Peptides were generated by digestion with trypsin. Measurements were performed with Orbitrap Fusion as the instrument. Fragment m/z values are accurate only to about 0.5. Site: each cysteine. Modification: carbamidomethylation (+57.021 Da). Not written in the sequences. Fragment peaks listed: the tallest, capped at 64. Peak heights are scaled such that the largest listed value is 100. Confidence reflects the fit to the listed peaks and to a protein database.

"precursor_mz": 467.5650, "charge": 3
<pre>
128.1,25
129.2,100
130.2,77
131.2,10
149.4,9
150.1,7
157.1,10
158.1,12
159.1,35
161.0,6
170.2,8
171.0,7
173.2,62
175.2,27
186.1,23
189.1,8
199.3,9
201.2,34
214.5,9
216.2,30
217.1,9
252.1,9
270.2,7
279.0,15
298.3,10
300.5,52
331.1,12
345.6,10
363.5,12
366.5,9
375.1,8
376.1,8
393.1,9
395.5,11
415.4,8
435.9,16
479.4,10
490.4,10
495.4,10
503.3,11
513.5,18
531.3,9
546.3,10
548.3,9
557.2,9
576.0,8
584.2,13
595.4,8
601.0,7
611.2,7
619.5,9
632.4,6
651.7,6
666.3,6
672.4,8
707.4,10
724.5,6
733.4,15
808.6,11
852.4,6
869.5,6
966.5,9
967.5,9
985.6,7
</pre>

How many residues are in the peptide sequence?
Length: 11 residues.

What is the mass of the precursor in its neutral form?
In daltons, 1399.673, from (m/z − 1.00728) × 3.

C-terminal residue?
Arginine, symbol R.

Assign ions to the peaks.
y1 +R at 175.2 | y4 +RVT at 531.3 | y10(2+) at 619.5 | b2 +YD at 279.0 | b4 +TD at 495.4 | b7(2+) +VEF at 435.9 | y1-18 at 157.1 | y1-17 at 158.1 | b7-18 at 852.4 | y3 or y9(3+) at 375.1

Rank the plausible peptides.
YDTDVEFRVTR
Estimated confidence: 95%

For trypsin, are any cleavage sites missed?
n = 1; after R8.

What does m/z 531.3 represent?
Peak m/z 531.3 -> y4: the last 4 residues (RVTR), charge 1+.

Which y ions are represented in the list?
y1, y4 and y10.